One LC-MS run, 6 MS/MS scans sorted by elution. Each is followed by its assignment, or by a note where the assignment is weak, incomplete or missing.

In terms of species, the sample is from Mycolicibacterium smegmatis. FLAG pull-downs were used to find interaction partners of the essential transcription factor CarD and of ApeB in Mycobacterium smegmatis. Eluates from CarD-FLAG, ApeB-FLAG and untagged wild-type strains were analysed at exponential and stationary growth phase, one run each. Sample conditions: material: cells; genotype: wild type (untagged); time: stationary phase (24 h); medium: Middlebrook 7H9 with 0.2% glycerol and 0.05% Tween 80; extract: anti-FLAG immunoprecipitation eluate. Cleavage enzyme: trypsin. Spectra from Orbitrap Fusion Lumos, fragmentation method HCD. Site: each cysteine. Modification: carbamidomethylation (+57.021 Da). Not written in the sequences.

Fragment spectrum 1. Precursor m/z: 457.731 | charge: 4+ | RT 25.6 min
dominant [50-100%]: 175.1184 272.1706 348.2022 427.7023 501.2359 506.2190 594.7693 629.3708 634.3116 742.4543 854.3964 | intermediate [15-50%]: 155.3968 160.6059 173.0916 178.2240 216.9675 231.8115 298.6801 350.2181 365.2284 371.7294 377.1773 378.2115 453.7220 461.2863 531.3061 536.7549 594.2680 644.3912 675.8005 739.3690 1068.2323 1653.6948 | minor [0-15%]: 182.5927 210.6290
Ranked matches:
  KVHLYDAFGYKESDR	99%
Share of listed intensity explained: 57%
Measured neutral mass: 1826.895 Da
Order taken from the database: K1-H3, G9-Y10, S13-D14
Ion assignments:
m/z 175.1184: y1
m/z 348.2022: b3-NH3
m/z 350.2181: internal VHL
m/z 365.2284: b3
m/z 377.1773: y3
m/z 427.7023: y7++
m/z 461.2863: b4-NH3
m/z 501.2359: y8++
m/z 506.2190: y4
m/z 536.7549: y9++
m/z 594.2680: y10++
m/z 594.7693: y10++ iso1
m/z 634.3116: y5
m/z 675.8005: y11++
m/z 739.3690: b6-NH3
m/z 854.3964: y7

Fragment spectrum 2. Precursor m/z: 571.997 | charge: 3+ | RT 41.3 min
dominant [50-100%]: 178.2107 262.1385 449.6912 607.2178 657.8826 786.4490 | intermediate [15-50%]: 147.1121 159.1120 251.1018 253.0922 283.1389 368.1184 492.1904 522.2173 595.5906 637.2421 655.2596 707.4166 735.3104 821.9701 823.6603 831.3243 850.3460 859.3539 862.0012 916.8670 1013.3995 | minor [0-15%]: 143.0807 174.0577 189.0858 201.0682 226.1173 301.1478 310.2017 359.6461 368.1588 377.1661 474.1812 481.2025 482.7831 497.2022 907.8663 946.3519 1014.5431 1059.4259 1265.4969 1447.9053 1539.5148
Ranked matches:
  AASAVGLIAAGRYPALGR	60%
Measured neutral mass: 1712.969 Da
Ion assignments:
m/z 143.0807: b2
m/z 283.1389: b4-H2O
m/z 301.1478: b4
m/z 657.8826: y13++
m/z 707.4166: y14++
m/z 786.4490: y16++
m/z 821.9701: y17++
m/z 1014.5431: y10-NH3

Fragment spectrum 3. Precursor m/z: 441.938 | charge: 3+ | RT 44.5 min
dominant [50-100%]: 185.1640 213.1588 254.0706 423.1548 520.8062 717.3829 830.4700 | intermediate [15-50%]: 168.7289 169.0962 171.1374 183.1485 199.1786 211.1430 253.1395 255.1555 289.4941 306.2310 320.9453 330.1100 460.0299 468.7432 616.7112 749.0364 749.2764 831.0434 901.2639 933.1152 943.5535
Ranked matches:
  VIAPLLDELGKR	90%
Share of listed intensity explained: 52%
Measured neutral mass: 1322.792 Da
Order taken from the database: V1-I2, D7-R12
Ion assignments:
m/z 169.0962: internal AP
m/z 183.1485: internal PL-CO
m/z 185.1640: a2
m/z 211.1430: internal PL
m/z 213.1588: b2
m/z 520.8062: y9++
m/z 717.3829: y6
m/z 830.4700: y7
m/z 943.5535: y8

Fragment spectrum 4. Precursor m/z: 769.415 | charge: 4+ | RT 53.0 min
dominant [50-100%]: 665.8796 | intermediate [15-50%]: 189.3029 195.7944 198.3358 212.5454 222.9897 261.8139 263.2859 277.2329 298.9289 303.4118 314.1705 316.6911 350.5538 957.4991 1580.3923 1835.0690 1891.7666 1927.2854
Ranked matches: no peptide assigned
Measured neutral mass: 3073.631 Da

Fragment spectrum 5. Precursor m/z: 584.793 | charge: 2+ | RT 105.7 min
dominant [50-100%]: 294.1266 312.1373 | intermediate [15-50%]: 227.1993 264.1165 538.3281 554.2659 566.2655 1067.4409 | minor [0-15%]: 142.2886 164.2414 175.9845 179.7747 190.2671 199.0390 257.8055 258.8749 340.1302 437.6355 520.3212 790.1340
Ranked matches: no confident match
Measured neutral mass: 1167.571 Da

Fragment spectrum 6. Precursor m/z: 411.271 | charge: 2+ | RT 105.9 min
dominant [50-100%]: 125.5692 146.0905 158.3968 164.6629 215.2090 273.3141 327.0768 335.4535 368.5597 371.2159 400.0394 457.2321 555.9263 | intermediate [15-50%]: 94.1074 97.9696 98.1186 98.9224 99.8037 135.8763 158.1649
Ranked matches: unknown
Measured neutral mass: 820.527 Da